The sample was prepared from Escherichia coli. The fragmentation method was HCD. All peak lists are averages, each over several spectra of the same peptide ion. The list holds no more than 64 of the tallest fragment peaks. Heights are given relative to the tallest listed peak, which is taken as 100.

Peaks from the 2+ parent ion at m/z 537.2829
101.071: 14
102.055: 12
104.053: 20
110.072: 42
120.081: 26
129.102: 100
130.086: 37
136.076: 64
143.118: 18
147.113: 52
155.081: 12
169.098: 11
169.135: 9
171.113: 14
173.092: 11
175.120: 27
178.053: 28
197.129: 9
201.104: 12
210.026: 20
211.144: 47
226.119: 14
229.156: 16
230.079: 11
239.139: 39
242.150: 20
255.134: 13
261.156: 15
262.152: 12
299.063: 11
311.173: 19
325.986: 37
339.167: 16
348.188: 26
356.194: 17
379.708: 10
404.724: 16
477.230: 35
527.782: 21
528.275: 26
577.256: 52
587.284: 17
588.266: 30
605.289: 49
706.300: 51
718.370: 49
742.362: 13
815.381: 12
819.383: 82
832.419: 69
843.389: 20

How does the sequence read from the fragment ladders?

Neutral precursor mass: 1072.551 Da, from m/z 537.2829 at charge 2+.

Here is the y series, read from the C-terminus and starting from water plus a proton (19.018):
y1 147.113: +128.095 = K
y2 261.156: +114.043 = N
y3 348.188: +87.032 = S
y4 477.230: +129.042 = E
y5 605.289: +128.059 = Q
y6 718.370: +113.081 = L/I
y7 832.419: +114.049 = N
Delta mass, final y ion to intact peptide (MH+): 241.14 = tentatively L/I + Q, order unknown

For the b series, read from the N-terminus and start from a proton (1.007):
b(n) 242.150: +241.143 = tentatively L/I + Q, order unknown
b(n) 356.194: +114.044 = N

From these steps alone: [241.143]NLQESNK. Mass does not tell L from I, so L stands for either.

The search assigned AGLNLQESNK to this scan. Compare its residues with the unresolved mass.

241.143: AGL, 241.143 by calculation
Total: 1072.551 Da calculated, 1072.551 Da from the precursor.

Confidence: 99%
Peaks accounted for: 147.113 [y1]; 261.156 [y2]; 348.188 [y3]; 477.230 [y4]; 605.289 [y5]; 718.370 [y6]; 832.419 [y7]; 242.150 [b3]; 356.194 [b4]; 129.102 [y1-H2O]; 130.086 [y1-NH3]; 587.284 [y5-H2O]; 588.266 [y5-NH3]; 815.381 [y7-NH3]; 339.167 [b4-NH3]; 101.071 [a2]; 528.275 [p-H2O++]; 102.055 [imm. E]